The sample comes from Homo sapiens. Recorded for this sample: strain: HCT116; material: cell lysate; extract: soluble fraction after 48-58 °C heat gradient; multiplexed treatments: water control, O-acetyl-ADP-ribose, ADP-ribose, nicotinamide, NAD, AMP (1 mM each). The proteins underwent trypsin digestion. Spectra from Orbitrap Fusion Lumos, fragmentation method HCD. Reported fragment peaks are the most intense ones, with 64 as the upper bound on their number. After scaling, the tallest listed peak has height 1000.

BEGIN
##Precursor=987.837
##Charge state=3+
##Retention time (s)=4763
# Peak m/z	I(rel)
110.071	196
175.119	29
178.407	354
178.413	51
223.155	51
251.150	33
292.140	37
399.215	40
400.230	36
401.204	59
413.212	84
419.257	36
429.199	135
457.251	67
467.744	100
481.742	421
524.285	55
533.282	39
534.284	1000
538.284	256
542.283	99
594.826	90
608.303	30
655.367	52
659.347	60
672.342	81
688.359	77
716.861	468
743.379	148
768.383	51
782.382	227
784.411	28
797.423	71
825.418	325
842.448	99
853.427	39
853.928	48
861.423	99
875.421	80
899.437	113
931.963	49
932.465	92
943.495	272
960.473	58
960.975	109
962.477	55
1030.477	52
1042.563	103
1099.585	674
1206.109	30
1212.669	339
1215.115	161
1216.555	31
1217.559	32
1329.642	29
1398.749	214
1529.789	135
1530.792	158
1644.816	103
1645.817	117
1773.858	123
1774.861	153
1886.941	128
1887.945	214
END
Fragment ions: {"y1": 175.119, "y4": 400.230, "y5": 457.251, "y7": 672.342, "y8": 743.379, "y9": 842.448, "y10": 943.495, "y11": 1042.563, "y12": 1099.585, "y13": 1212.669, "y14": 1398.749, "y15": 1529.789, "y16": 1644.816, "y17": 1773.858, "y18": 1886.941, "b1": 419.257, "b2": 534.284, "b4": 688.359, "b5": 825.418, "b5++": 413.212, "b6": 962.477, "b6++": 481.742, "b7++": 538.284, "b8++": 594.826, "b9++": 659.347, "b10++": 716.861, "b11++": 782.382, "b12++": 875.421, "b13++": 931.963, "b14++": 960.473, "y23-NH3++": 1206.109, "a5": 797.423, "internal HI-CO": 223.155, "internal HI": 251.150, "internal PGH": 292.140, "internal PGHH": 429.199, "internal PGHHI": 542.283, "internal PGHHII": 655.367, "imm H": 110.071, "b13++ isotope": 932.465, "b14++ isotope": 960.975, "y15 isotope": 1530.792, "y16 isotope": 1645.817, "y17 isotope": 1774.861, "y18 isotope": 1887.945}
Sequence: [+304.2071]-NDPGHHIIEDMWLGVTVASQGPAGR [0.99]
Modified residues: a TMTpro tag on the N-terminus | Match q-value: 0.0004 | Source protein: Integrin alpha-3 (ITGA3, P26006) | Residues: 112-136 | Organism: Homo sapiens | Observed mass: 2960.489 Da